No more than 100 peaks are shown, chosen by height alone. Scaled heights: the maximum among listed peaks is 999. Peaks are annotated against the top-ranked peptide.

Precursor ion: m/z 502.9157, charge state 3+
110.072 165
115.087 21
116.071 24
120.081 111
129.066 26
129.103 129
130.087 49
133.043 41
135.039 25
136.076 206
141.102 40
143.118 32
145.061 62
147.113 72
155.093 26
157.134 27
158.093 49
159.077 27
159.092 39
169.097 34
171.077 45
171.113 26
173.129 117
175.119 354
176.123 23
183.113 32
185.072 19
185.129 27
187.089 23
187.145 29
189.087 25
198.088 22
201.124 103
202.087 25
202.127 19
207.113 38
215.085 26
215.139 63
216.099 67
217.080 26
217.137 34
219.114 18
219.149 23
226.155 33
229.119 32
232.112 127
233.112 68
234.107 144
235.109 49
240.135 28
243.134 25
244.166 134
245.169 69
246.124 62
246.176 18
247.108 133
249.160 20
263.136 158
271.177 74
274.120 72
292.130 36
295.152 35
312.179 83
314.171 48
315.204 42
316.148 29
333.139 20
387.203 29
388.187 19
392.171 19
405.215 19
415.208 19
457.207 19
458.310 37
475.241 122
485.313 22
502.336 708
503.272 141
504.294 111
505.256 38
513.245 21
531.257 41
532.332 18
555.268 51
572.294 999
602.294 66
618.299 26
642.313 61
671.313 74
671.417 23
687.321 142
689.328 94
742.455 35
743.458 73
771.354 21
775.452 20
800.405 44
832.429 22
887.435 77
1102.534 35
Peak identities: {"175.119": "y1+", "312.179": "y2+", "475.241": "y3+", "572.294": "y4+", "687.321": "y5+", "800.405": "y6+", "887.435": "y7+", "1102.534": "y10+", "292.130": "b2+", "405.215": "b3+", "158.093": "y1-NH3+", "295.152": "y2-NH3+", "555.268": "y4-NH3+", "274.120": "b2-H2O+", "387.203": "b3-H2O+", "388.187": "b3-NH3+", "531.257": "b5-H2O+", "602.294": "b6-H2O+", "689.328": "b7-H2O+", "129.066": "int GA", "145.061": "int SG", "159.077": "int AS", "173.129": "int LS-CO", "183.113": "int LS-H2O", "198.088": "int SGA-H2O", "201.124": "int LS", "216.099": "int SGA", "229.119": "int LD", "316.148": "int SLD", "110.072": "imm(H)", "136.076": "imm(Y)", "176.123": "y1+ isotope", "202.127": "int LS isotope"}
Best candidate: QYLSGASLDPYHR (prob. 99%)
PTMs: none | Elemental formula: C67H99N19O21 | Error: -0.7 ppm | Bond coverage: 9 of 12 | Neutral mass: 1505.725 Da | Peptide ends: one end was not made by the enzyme | Order not shown by the fragments: Q1-Y2, S4-A6

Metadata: The study's record names Spodoptera frugiperda and Trichoplusia ni. Sample conditions: strain: Sf21; material: cells; extract: tryptic peptides, high pH reversed-phase prefractionated; method: MaxQuant Andromeda peak list, HCD FTMS. The peptides result from digestion with trypsin. Peaks come from MaxQuant's processed lists, in which most multiply charged fragments are given as 1+.